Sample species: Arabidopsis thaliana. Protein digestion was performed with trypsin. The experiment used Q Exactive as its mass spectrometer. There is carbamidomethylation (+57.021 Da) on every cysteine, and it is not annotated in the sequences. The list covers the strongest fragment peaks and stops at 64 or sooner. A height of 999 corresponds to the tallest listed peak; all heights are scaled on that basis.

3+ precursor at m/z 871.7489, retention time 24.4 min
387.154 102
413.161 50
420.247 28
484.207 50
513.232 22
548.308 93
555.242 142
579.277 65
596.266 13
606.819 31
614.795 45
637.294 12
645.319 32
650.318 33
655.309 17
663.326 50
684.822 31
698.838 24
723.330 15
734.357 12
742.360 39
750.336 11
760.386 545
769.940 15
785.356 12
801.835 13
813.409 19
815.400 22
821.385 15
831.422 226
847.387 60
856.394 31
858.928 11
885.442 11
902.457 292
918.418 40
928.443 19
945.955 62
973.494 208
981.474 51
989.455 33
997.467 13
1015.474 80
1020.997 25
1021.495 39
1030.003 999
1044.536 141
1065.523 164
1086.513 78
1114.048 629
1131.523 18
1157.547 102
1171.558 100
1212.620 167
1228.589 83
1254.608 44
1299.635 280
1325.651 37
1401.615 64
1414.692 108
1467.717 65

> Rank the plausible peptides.
AAEDPAPASSSSKDSPAAAAAPDGATATK (prob. 0.99)

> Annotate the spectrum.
{"b4": 387.154, "y4": 420.247, "b5": 484.207, "int PDGATA": 513.232, "y6": 548.308, "b6": 555.242, "y14 2+": 606.819, "y7-H2O": 645.319, "y7": 663.326, "y16-H2O 2+": 698.838, "b8": 723.330, "y8": 760.386, "b17 2+": 785.356, "y9-H2O": 813.409, "y18 2+": 815.400, "y9": 831.422, "b19-H2O 2+": 847.387, "b19 2+": 856.394, "y19 2+": 858.928, "y10-NH3": 885.442, "y10": 902.457, "b21-H2O 2+": 918.418, "y21 2+": 945.955, "y11": 973.494, "y22 2+": 981.474, "y23-H2O 2+": 1020.997, "y23-NH3 2+": 1021.495, "y23 2+": 1030.003, "y12": 1044.536, "y24 2+": 1065.523, "y25 2+": 1114.048, "y26 2+": 1171.558, "y14": 1212.620, "y15": 1299.635, "b15": 1401.615, "y16": 1414.692}

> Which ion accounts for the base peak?
Peak at m/z 1030.003, assigned y23 2+: the last 23 residues (PASSSSKDSPAAAAAPDGATATK), charge 2+.

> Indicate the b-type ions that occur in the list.
b4, b5, b6, b8, b15, b17 and b19.